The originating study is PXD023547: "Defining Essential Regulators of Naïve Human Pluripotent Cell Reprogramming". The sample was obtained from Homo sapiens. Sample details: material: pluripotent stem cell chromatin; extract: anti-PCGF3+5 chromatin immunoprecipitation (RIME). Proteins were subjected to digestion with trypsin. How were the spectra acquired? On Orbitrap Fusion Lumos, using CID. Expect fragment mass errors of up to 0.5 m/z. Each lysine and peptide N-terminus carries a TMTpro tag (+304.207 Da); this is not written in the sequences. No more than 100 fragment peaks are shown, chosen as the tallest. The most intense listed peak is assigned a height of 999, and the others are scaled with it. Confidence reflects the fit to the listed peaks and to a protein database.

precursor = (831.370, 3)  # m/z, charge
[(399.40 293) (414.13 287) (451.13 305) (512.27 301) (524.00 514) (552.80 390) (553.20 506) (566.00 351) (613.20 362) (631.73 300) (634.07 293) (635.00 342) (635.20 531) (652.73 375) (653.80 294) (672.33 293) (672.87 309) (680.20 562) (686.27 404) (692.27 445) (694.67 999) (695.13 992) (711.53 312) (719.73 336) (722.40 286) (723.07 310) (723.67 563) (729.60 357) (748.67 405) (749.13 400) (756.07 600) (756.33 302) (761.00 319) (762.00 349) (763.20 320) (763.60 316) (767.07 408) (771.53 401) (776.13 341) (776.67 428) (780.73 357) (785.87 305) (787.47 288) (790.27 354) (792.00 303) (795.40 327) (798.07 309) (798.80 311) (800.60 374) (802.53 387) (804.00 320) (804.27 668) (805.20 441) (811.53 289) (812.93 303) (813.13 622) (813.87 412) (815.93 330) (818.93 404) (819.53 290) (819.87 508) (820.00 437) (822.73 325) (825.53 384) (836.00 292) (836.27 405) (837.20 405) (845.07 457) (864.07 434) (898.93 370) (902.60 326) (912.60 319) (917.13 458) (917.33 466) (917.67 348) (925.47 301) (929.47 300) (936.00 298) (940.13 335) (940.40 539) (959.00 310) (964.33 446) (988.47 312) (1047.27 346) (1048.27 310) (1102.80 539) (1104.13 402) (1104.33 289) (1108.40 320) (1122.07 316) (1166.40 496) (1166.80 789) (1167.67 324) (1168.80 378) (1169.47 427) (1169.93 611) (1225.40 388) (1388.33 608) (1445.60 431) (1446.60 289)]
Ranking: no reliable match
Precursor neutral mass: 2491.088 Da